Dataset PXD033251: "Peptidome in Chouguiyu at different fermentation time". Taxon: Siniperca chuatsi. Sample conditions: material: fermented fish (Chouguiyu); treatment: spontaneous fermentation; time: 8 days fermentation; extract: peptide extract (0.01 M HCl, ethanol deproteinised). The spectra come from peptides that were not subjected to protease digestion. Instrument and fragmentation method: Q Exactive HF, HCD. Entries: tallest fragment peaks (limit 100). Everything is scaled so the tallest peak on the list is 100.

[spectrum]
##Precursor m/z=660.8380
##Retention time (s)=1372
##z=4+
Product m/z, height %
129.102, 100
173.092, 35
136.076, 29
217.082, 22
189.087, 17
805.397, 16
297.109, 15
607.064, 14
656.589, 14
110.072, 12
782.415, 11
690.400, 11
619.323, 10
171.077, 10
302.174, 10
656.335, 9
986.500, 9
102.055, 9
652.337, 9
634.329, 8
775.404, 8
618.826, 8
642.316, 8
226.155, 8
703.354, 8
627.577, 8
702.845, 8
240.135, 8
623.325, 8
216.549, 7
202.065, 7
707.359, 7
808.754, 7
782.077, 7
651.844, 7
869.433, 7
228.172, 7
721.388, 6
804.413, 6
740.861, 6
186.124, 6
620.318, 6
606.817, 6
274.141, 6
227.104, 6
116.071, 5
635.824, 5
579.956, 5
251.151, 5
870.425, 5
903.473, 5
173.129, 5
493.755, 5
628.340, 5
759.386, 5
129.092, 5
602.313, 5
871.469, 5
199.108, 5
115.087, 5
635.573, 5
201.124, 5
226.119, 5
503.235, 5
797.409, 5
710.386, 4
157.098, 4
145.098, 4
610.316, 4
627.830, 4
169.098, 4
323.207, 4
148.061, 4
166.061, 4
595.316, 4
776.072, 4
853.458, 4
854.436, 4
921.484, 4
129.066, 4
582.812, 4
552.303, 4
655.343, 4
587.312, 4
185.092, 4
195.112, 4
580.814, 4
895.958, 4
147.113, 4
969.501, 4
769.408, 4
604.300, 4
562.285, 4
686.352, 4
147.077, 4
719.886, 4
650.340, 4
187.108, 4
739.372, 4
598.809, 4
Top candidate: TDTGKTVTVKEEDIHPRNPPKYD
ID confidence: confident
Runners-up: -
Modifications: none; Molecular formula: C114H182N32O40; Theoretical neutral mass: 2639.3191 Da; Precursor error: +1.4 ppm; Explained intensity: 41%; Bond coverage: 13 of 22; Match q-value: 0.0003; Measured neutral mass: 2639.323 Da
Annotation:
imm. Y 136.08
b2 217.08
a2 189.09
y13++ 805.40
y2 297.11
y21++++ isotope 607.06
precursor-NH3++++ 656.59
imm. H 110.07
b21+++ isotope 782.42
PRNPPK internal 690.40
y10++ isotope 619.32
precursor-H2O++++ 656.34
y8 986.50
imm. E 102.06
y10++ 618.83
b7 703.35
b13++ 702.85
y21+++ 808.75
b21+++ 782.08
y14++ 869.43
b8 804.41
y12++ 740.86
y21++++ 606.82
y22++++ isotope 635.82
y14+++ 579.96
b9 903.47
y8++ 493.76
b14++ 759.39
y22++++ 635.57
y10-NH3++ 610.32
PPK internal 323.21
b11++ 580.81
y16++ 969.50
b6 604.30
y9++ 562.29
b20+++ 739.37